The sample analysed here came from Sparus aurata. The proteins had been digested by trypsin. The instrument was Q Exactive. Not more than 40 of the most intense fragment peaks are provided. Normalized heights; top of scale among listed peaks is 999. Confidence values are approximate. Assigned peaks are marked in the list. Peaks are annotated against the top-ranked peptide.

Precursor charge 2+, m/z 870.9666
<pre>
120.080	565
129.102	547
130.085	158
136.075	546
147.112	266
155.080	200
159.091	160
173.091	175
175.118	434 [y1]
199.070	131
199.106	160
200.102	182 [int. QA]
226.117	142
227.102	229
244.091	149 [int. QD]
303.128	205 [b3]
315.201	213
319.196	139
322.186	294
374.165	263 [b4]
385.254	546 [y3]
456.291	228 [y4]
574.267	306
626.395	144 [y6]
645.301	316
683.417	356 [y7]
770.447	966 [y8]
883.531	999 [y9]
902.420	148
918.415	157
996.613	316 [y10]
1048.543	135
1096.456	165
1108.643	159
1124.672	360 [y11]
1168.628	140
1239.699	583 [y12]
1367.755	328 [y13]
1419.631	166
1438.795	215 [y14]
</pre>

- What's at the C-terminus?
  It is arginine (R).

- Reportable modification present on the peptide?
  Modifications to report: none.

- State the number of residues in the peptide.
  The peptide is 17 residues long.

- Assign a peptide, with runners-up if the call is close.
  SSQAQDQIISGGLAPLR (99%)

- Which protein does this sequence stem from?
  Phosphoribosylformylglycinamidine synthase (PFAS, A0A671VX58), residues 1286 to 1302.